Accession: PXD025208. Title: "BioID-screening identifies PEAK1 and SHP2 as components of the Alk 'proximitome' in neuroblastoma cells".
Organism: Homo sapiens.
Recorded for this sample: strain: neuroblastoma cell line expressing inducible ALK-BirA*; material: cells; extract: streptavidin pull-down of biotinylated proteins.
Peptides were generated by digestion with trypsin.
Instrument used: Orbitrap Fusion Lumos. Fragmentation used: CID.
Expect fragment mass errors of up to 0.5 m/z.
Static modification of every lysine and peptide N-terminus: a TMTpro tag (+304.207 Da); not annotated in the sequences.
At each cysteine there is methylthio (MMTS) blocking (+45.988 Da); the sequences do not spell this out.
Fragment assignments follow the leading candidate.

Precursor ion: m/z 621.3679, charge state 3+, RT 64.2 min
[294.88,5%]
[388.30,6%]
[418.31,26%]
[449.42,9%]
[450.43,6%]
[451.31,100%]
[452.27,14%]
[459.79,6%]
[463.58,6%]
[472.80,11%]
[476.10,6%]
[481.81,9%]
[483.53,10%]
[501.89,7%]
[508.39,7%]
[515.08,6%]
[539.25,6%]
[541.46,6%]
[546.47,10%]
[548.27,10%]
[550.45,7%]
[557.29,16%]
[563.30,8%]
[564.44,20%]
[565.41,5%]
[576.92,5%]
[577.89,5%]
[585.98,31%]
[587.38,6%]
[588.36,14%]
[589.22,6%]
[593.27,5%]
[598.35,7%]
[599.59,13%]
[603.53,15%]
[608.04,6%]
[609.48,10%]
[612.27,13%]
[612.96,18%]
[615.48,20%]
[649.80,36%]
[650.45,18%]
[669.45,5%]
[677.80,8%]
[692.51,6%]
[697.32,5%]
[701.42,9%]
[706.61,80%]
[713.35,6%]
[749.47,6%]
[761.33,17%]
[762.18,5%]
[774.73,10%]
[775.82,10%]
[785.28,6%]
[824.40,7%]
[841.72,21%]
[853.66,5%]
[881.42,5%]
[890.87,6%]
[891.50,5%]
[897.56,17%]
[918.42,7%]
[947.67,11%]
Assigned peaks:
mz,ion
451.31,y1
564.44,y2
692.51,y4
749.47,y5
483.53,y7++
418.31,b1
701.42,b4
897.56,b6
449.42,b6++
557.29,b8++
585.98,b9++
649.80,b11++
706.61,b12++
546.47,y2-H2O
548.27,b8-H2O++
615.48,p-H2O+++
452.27,y1 isotope
565.41,y2 isotope
Top hit: LPEGPVSEGAGLK - near certain, 99%
Mods: only the fixed ones
Formula: C71[13C]14H142N16[15N]4O25
Calculated mass: 1861.0806 Da
Bond coverage: 7 of 12
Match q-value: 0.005
Protein: Protein AHNAK2 (AHNAK2, Q8IVF2)
Organism: Homo sapiens
Precursor neutral mass: 1861.082 Da